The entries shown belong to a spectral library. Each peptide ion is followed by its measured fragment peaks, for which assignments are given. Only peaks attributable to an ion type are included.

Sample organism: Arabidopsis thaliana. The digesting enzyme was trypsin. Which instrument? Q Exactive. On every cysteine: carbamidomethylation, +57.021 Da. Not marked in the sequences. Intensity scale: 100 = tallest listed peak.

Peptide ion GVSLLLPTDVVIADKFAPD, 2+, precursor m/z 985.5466
1739.998 ... 29.5 b17
1500.799 ... 15.2 y14
1387.709 ... 100.0 y13
1189.606 ... 4.6 y11
975.509 ... 4.2 y9
876.444 ... 7.5 y8
763.364 ... 7.1 y7
583.383 ... 5.2 b6
577.299 ... 4.1 y5
565.375 ... 3.3 b6-H2O
555.386 ... 6.2 a6
470.302 ... 13.2 b5
357.212 ... 7.8 b4
339.209 ... 11.2 b4-H2O
How sure: 99%

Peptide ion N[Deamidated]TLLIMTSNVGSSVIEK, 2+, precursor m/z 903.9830
1477.791 ... 23.4 y14
1364.709 ... 72.4 y13
1346.697 ... 8.5 y13-H2O
1251.625 ... 100.0 y12
1233.610 ... 11.5 y12-H2O
1120.584 ... 50.8 y11
1102.566 ... 4.4 y11-H2O
1088.567 ... 4.1 b10
1071.546 ... 1.8 b10-NH3
1019.535 ... 26.2 y10
1001.522 ... 1.9 y10-H2O
932.504 ... 10.6 y9
857.439 ... 1.7 b8-H2O
818.465 ... 7.6 y8
788.419 ... 1.6 b7
770.413 ... 1.6 b7-H2O
719.395 ... 20.8 y7
673.851 ... 1.3 y13-H2O²⁺
669.369 ... 1.4 b6-H2O
662.374 ... 4.6 y6
617.314 ... 1.2 y12-H2O²⁺
575.346 ... 4.3 y5
556.342 ... 7.1 b5
538.325 ... 2.6 b5-H2O
488.308 ... 2.8 y4
443.251 ... 15.0 b4
312.154 ... 12.4 b3-H2O
How sure: 98%